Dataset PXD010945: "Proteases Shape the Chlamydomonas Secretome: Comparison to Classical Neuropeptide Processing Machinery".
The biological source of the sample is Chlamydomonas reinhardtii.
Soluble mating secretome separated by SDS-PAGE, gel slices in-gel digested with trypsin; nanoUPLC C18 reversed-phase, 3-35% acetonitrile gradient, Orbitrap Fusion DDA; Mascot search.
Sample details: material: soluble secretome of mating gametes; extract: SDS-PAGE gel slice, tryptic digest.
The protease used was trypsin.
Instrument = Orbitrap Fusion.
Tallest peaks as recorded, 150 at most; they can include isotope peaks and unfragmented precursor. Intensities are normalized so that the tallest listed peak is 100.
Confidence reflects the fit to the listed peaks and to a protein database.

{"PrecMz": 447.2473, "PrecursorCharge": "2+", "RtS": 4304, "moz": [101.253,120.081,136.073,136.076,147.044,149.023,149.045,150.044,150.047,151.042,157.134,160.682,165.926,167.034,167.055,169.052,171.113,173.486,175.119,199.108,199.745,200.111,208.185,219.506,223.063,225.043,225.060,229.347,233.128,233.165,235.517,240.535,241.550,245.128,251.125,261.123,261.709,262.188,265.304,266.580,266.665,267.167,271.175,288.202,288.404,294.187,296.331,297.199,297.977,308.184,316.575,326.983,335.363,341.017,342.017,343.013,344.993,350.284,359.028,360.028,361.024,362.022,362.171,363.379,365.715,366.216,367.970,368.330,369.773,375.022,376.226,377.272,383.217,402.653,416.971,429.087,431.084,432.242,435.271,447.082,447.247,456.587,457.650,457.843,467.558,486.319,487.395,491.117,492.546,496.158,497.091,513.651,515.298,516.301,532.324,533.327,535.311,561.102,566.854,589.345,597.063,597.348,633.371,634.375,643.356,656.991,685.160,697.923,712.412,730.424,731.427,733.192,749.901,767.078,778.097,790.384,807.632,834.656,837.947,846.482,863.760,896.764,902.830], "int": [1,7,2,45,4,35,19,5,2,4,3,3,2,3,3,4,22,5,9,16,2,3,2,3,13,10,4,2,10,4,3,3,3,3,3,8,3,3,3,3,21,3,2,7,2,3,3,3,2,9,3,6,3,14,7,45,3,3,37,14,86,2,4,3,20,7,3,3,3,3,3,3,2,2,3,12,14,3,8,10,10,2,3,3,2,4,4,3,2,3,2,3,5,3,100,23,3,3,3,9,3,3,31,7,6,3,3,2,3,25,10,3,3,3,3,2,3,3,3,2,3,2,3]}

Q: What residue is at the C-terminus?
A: Arginine, i.e. R.

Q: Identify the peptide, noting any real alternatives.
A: YPTPFIR
Match confidence: secure

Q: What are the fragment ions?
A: 532.324 y4; 136.076 Y immonium; 633.371 y5; 730.424 y6; 533.327 y4 isotope; 266.665 y4++; 365.715 y6++; 233.128 a2; 447.247 precursor++; 731.427 y6 isotope; 175.119 y1; 308.184 y5-H2O++; 261.123 b2; 435.271 y3; 120.081 F immonium; 634.375 y5 isotope; 288.202 y2; 366.216 y6++ isotope; 515.298 y4-NH3; 362.171 b3; 267.167 y4++ isotope; 712.412 y6-H2O; 516.301 y4-NH3 isotope; 271.175 y2-NH3

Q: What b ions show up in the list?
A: b2 and b3.

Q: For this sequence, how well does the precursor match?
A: Theoretical m/z 447.2476; mass error -0.7 ppm.